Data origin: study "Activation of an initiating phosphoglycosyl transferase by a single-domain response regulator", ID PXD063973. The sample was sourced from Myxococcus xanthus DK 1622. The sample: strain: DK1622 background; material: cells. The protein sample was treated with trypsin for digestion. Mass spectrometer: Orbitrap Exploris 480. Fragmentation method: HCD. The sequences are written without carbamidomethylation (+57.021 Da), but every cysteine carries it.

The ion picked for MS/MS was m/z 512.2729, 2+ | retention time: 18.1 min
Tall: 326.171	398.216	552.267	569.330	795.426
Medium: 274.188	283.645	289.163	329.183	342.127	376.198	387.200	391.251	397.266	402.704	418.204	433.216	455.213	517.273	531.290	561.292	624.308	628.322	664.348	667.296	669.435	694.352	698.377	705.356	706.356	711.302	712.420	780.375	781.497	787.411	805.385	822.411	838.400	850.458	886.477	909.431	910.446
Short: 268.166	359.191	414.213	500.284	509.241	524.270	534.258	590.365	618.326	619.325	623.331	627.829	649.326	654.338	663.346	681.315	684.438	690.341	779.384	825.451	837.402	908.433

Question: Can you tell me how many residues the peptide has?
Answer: The peptide has 9 residues.

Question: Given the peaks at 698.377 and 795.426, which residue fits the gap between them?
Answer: The gap amounts to 97.049; the matching residue is proline (P) at residue mass 97.053.

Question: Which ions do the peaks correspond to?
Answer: y3 +DPK 359.191, y5 +PL 569.330, y6 +E 698.377, y7 +P 795.426, y7(2+) 398.216, y8 +D 910.446, b3 +LDP 326.171, b4 +E 455.213, b5 +P 552.267, b7 +LD 780.375, b5-18 534.258, a5 524.270, internal-DPE 342.127

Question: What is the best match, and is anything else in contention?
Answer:
1) LDPEPLDPK 99%